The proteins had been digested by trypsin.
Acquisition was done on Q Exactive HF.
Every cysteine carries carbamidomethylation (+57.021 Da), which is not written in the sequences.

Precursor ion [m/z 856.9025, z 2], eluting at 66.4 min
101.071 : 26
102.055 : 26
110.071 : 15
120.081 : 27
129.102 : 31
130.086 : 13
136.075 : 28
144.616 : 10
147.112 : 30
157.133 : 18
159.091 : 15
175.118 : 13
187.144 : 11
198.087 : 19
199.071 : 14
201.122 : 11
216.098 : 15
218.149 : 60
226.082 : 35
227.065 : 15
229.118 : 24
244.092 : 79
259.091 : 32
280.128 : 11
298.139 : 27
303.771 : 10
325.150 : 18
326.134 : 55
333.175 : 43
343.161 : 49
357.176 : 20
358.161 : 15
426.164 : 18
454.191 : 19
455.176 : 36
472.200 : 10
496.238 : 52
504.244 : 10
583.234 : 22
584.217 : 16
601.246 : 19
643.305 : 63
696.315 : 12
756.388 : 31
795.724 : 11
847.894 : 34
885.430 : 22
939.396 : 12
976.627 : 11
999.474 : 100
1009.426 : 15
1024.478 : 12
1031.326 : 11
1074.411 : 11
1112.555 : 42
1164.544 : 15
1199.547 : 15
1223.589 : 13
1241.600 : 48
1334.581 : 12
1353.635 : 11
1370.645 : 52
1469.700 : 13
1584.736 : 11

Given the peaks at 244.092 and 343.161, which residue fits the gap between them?
The gap equals 99.069 and corresponds to valine (V), which has a residue mass of 99.068.

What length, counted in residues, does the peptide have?
Peptide length = 14 residues.

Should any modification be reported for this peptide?
No, none to report.

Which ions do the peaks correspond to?
147.112 y1+ +K, 218.149 y2+ +A, 333.175 y3+ +D, 496.238 y4+ +Y, 643.305 y5+ +F, 756.388 y6+ +L, 885.430 y7+ +E, 999.474 y8+ +N, 1112.555 y9+ +I, 1241.600 y10+ +E, 1370.645 y11+ +E, 1469.700 y12+ +V, 1584.736 y13+ +D, 244.092 b2+ +QD, 343.161 b3+ +V, 472.200 b4+ +E, 601.246 b5+ +E, 129.102 y1-H2O+, 130.086 y1-NH3+, 201.122 y2-NH3+, 1223.589 y10-H2O+, 226.082 b2-H2O+, 227.065 b2-NH3+, 325.150 b3-H2O+, 326.134 b3-NH3+, 454.191 b4-H2O+, 455.176 b4-NH3+, 583.234 b5-H2O+, 584.217 b5-NH3+, 696.315 b6-H2O+, 939.396 b8-H2O+, 1199.547 b10-H2O+, 101.071 a1+, 216.098 a2+, 847.894 p-H2O++, 229.118 int. VE, 259.091 int. EE, 357.176 int. EIN, 358.161 int. VEE, 426.164 int. FYD, 504.244 int. NELF, 102.055 E immonium, 120.081 F immonium, 136.075 Y immonium

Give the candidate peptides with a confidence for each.
QDVEEINELFYDAK (very strong)

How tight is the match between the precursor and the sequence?
theoretical_mz=856.9043; error=-2.1 ppm.